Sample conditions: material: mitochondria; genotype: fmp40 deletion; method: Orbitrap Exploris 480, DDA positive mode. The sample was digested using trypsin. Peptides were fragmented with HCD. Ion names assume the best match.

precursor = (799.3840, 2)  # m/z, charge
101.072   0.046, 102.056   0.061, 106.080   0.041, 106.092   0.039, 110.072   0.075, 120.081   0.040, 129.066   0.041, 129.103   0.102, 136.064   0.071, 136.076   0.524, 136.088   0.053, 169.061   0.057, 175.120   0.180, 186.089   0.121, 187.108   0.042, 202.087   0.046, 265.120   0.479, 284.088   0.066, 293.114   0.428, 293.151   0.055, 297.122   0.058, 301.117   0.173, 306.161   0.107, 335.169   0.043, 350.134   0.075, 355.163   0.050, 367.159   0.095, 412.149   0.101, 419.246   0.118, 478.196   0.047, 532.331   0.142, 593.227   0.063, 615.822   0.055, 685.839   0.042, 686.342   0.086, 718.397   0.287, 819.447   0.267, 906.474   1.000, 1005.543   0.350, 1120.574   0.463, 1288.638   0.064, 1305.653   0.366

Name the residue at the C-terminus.
Residue: arginine (R).

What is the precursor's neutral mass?
1596.753 Da, found by subtracting 1.00728 from the m/z and multiplying the difference by 2.

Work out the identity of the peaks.
- imm Q, 101.072
- imm E, 102.056
- imm Y, 136.076
- y1+, 175.120
- internal GQ, 186.089
- internal VS, 187.108
- a2+, 265.120
- b2+, 293.114
- internal GQD, 301.117
- y2+, 306.161
- b3+, 350.134
- y3+, 419.246
- b4+, 478.196
- y4+, 532.331
- b5+, 593.227
- y11-H2O++, 615.822
- y6+, 718.397
- y7+, 819.447
- y8+, 906.474
- y9+, 1005.543
- y10+, 1120.574
- y12-NH3+, 1288.638
- y12+, 1305.653

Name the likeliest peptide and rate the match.
YEGQDVSTGEIIMR, 99%

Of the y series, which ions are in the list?
y1, y2, y3, y4, y6, y7, y8, y9, y10 and y12.

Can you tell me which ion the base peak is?
m/z 906.474 represents y8+, namely the last 8 residues (STGEIIMR), charge 1+.